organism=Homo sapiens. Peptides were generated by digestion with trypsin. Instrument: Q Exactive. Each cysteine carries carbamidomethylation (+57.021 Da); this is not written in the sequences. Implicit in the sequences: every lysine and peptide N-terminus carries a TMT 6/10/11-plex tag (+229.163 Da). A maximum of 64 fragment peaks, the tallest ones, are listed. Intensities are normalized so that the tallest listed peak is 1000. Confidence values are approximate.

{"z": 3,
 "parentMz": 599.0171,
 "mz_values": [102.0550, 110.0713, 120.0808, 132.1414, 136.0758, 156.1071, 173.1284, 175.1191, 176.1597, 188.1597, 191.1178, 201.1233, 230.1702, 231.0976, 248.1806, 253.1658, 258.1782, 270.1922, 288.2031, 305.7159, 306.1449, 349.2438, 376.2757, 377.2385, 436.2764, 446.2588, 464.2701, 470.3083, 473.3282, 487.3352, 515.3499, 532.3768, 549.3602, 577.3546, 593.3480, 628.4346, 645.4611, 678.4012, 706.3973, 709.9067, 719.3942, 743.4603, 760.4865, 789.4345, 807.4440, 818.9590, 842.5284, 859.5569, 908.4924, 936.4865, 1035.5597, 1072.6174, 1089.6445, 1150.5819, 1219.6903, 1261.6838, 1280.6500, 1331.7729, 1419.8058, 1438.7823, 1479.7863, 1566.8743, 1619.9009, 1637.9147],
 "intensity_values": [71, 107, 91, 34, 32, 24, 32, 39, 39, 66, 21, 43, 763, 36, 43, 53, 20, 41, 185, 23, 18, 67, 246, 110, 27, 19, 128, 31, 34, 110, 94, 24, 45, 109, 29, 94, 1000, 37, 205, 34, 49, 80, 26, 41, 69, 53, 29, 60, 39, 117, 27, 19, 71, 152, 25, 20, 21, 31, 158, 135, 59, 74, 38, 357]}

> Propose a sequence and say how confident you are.
FSLETEVDLRK [0.99]

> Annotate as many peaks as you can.
E immonium at 102.0550, F immonium at 120.0808, int. SL-CO at 173.1284, int. SL at 201.1233, tag ion at 230.1702, int. ET at 231.0976, y2-NH3++ at 258.1782, int. LR at 270.1922, a1 at 349.2438, y1 at 376.2757, b1 at 377.2385, a2 at 436.2764, b2-H2O at 446.2588, b2 at 464.2701, y2-NH3 at 515.3499, y2 at 532.3768, a3 at 549.3602, b3 at 577.3546, y3-NH3 at 628.4346, y3 at 645.4611, a4 at 678.4012, b4 at 706.3973, y10++ at 709.9067, y4-NH3 at 743.4603, y4 at 760.4865, b5-H2O at 789.4345, b5 at 807.4440, y5-NH3 at 842.5284, y5 at 859.5569, a6 at 908.4924, b6 at 936.4865, b7 at 1035.5597, y7-NH3 at 1072.6174, y7 at 1089.6445, b8 at 1150.5819, y9 at 1331.7729

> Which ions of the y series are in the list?
y1, y2, y3, y4, y5, y7, y9 and y10.